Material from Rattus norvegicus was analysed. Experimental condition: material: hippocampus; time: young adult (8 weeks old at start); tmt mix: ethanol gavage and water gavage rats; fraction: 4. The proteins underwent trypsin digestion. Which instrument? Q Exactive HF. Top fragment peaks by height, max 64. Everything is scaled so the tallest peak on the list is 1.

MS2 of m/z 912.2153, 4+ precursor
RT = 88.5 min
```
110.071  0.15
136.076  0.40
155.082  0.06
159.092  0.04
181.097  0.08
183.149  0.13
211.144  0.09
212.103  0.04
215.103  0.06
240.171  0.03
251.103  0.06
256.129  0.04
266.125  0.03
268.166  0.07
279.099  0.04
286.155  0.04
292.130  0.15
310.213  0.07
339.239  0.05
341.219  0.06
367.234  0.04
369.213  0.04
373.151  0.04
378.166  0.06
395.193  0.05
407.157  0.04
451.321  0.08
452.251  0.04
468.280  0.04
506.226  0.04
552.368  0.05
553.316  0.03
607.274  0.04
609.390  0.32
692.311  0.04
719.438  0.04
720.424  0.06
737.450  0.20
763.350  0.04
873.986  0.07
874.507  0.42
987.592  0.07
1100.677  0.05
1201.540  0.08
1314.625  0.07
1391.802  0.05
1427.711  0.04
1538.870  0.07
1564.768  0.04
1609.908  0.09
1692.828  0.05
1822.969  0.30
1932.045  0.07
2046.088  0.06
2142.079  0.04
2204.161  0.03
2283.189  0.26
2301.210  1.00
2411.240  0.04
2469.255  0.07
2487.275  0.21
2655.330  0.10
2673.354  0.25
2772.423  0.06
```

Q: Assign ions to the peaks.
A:
y18+: 2301.210
y5+: 874.507
imm Y: 136.076
y3+: 609.390
y18-H2O+: 2283.189
y21+: 2673.354
y20+: 2487.275
y4+: 737.450
internal YQ: 292.130
imm H: 110.071
internal PI-CO: 183.149
y21-H2O+: 2655.330
y11+: 1609.908
internal PI: 211.144
y1+: 451.321
internal GPI: 268.166
y6+: 987.592
y10+: 1538.870
y14+: 1932.045
internal PIV: 310.213
y12++: 873.986
y20-H2O+: 2469.255
y22+: 2772.423
internal GP: 155.082
b2+: 215.103
y15+: 2046.088
internal DY-CO: 251.103
y4-NH3+: 720.424
b3+: 378.166
y2+: 552.368
y9+: 1391.802
y7+: 1100.677
internal TGPI: 369.213
internal GPIV: 367.234
imm W: 159.092
y4-H2O+: 719.438
b5+: 607.274
internal VW: 286.155
internal DYQ: 407.157
internal TGP: 256.129
internal DY: 279.099
b4+: 506.226
internal WGE: 373.151
y17+: 2204.161
internal QH: 266.125
internal PIVWG: 553.316

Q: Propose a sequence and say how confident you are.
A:
- VDYQTGPIVWGEPGTNGQHAFYQLIHQGTK(tmtpro), 99%

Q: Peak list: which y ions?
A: y1, y2, y3, y4, y5, y6, y7, y9, y10, y11, y12, y14, y15, y17, y18, y20, y21 and y22.

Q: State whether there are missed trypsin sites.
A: No site was missed.

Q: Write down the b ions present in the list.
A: b2, b3, b4 and b5.